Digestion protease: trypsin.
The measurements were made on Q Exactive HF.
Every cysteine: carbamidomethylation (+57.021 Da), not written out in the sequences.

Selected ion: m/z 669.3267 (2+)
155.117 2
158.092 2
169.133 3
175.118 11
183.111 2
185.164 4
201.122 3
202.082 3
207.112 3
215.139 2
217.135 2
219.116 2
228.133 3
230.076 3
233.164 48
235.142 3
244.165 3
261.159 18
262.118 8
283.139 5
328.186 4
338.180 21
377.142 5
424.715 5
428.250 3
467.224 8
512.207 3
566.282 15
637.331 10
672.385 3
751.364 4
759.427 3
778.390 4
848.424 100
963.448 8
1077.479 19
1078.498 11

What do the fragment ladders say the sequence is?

At charge 2+, a precursor m/z of 669.3267 gives a neutral mass of 1336.639 Da.

Series: y; read from: C-terminus; start: water plus a proton (19.018):
y1 175.118: +156.100 = R
y2 338.180: +163.062 = Y
y3 467.224: +129.044 = E
y5 637.331: +170.107 = a gap that fits A + V, or G + L/I (order open)
y6 751.364: +114.033 = N
y7 848.424: +97.060 = P
y8 963.448: +115.024 = D
y9 1077.479: +114.031 = N
Going from the last y ion to the whole peptide (MH+): 260.17 = a gap that fits F + L/I (order open)

Result: <260.17>NDPN<170.107>EYR, incomplete where a mass is shown.

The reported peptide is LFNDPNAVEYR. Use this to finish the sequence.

LF accounts for the 260.17 gap (calc. 260.152).
AV accounts for the 170.107 gap (calc. 170.106).
The whole peptide comes to 1336.641 Da, against 1336.639 measured.

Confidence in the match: 0.99
Matched peaks:
  175.118 y1
  338.180 y2
  467.224 y3
  637.331 y5
  751.364 y6
  848.424 y7
  424.715 y7^2
  963.448 y8
  1077.479 y9
  261.159 b2
  158.092 y1-NH3
  233.164 a2
  202.082 internal ND-CO
  230.076 internal ND
  262.118 internal FN
  283.139 internal PNA
  377.142 internal FND